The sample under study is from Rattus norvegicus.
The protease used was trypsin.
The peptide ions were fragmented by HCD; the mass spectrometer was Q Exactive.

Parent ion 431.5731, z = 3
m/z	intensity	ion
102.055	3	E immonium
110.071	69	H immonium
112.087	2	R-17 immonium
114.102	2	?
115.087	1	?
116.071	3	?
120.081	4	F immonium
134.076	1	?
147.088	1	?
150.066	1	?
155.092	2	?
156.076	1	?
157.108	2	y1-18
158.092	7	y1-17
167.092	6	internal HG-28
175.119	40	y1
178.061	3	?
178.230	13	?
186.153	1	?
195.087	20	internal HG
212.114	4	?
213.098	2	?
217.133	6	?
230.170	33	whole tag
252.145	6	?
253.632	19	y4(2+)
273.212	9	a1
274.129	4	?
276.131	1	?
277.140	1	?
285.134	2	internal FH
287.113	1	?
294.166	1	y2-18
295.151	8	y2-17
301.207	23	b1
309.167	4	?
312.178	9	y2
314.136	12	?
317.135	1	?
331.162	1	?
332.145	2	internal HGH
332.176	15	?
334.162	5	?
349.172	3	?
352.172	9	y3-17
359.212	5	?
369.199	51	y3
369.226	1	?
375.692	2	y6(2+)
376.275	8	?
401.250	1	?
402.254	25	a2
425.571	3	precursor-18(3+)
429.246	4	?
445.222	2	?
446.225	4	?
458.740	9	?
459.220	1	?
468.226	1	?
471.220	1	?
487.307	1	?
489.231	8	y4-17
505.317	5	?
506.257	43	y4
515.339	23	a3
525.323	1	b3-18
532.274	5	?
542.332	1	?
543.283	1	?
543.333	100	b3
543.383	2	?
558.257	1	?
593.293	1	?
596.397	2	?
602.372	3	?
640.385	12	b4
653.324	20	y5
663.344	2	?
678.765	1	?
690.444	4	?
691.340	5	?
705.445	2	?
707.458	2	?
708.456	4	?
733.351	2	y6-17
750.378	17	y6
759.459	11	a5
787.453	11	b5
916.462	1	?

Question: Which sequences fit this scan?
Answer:
1) [+229.1629]-AELPFHGHR (confident, 99%)